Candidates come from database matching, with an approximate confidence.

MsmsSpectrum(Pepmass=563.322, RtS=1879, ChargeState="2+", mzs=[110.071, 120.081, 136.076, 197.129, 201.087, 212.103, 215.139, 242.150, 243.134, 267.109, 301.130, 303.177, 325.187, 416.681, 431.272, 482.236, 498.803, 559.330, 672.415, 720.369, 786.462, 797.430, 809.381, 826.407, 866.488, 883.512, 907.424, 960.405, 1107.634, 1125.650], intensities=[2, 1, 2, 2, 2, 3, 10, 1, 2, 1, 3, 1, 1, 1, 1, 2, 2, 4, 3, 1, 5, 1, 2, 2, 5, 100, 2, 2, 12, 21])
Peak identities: 212.103 is internal-PN, 215.139 is a2, 242.150 is internal-IQ, 243.134 is b2, 303.177 is y2, 325.187 is internal-IPN, 431.272 is y3, 498.803 is y8(2+), 559.330 is y4, 672.415 is y5, 786.462 is y6, 866.488 is y7-NH3, 883.512 is y7
Candidates, best first:
* EIPNIQKQR | 0.99
Modified residues: none; Matched intensity: 70%; Bonds covered: 7 of 8; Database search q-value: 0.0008; Neutral mass: 1124.629 Da

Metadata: In terms of species, the sample is from Homo sapiens. The sample: material: primary tumor tissue (colon); clinical group: colorectal adenocarcinoma; extract: HLA class I peptides (W6/32 immunoprecipitation). No protease was added before measurement. Mass spectrometer: Orbitrap Ascend.